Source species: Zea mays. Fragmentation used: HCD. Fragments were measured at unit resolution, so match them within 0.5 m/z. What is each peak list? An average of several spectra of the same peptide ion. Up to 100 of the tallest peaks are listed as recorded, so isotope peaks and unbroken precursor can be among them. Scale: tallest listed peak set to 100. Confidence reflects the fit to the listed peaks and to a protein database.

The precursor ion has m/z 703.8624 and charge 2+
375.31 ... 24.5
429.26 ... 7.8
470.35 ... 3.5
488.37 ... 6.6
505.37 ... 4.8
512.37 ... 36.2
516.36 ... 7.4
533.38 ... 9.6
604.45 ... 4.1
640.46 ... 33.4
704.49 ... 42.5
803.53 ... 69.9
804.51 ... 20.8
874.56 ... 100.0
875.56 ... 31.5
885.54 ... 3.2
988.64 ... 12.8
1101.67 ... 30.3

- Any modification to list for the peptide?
  None to report.

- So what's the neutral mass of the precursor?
  A neutral mass of 1405.710 Da follows from (m/z − 1.00728) × 2.

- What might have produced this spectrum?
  {"SAFNLAYQHLSR": "99%"}

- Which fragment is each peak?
  375.31 y3; 512.37 y4; 640.46 y5; 803.53 y6; 874.56 y7; 1101.67 y9; 533.38 b5; 604.45 b6; 516.36 b5-17; 505.37 a5; 804.51 y6 isotope; 875.56 y7 isotope

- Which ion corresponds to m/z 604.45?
  m/z 604.45 corresponds to b6, i.e. the first 6 residues (SAFNLA), charge 1+.